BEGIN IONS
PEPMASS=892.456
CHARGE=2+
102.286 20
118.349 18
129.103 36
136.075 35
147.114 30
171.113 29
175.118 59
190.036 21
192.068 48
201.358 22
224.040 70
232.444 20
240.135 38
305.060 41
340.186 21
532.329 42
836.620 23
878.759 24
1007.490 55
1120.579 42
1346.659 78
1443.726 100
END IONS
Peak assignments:
1443.726 → y12
1346.659 → y11
175.118 → y1
1007.490 → y8
1120.579 → y9
532.329 → y4
240.135 → b2
340.186 → internal PEL
Likeliest peptide: [-17.0265]-QKTPPELSEQMPFIR
Probability correct: 99%
Runners-up: n/a
PTMs: cyclisation to pyroglutamate on the N-terminus
Molecular formula: C80H126N20O24S
Calculated monoisotopic mass: 1782.8975 Da
Matched intensity: 50%
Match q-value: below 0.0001
From protein: DNA polymerase I (polA, O34996)
Species: Bacillus subtilis
Precursor neutral mass: 1782.897 Da
Order taken from the database: Q1-K2, P5-E6, S8-M11, P12-I14

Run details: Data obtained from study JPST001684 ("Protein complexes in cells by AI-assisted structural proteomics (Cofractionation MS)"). Sample species: Bacillus subtilis subsp. subtilis str. 168. Sample conditions: strain: 168. Digestion of the proteins employed trypsin. Data acquired on Q Exactive.